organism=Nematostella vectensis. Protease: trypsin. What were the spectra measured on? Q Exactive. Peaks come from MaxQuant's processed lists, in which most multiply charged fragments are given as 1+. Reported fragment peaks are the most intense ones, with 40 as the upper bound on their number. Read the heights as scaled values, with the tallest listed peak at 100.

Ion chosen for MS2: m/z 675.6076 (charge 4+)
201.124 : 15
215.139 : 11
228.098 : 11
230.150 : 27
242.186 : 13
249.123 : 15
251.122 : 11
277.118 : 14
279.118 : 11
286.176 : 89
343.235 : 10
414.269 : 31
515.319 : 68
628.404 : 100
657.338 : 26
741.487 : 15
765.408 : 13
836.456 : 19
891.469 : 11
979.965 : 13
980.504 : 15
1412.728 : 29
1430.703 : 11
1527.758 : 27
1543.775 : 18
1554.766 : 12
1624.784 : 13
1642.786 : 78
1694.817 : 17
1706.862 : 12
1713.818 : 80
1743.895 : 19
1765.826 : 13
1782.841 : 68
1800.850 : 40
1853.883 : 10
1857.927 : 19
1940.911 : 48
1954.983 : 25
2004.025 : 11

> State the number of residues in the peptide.
A total of 25 residues.

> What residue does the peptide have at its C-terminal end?
L/I, that is, leucine or isoleucine.

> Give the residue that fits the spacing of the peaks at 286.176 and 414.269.
A difference of 128.093 is observed; it matches lysine (K), residue mass 128.095.

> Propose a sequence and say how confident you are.
1) LKLTNGDTHWFVDDASASLLTKPGL, probability 99%

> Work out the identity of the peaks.
286.176 → y_3
414.269 → y_4
515.319 → y_5
628.404 → y_6
741.487 → y_7
242.186 → b_2
657.338 → b_11++
1412.728 → b_12
1527.758 → b_13
1642.786 → b_14
1713.818 → b_15
1800.850 → b_16
979.965 → b_18++
1624.784 → b_14-H2O
1782.841 → b_16-H2O
1853.883 → b_17-H2O
1940.911 → b_18-H2O
201.124 → int. SL
215.139 → int. LT
230.150 → int. TK
343.235 → int. KLT

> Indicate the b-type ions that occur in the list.
b2, b11, b12, b13, b14, b15, b16 and b18.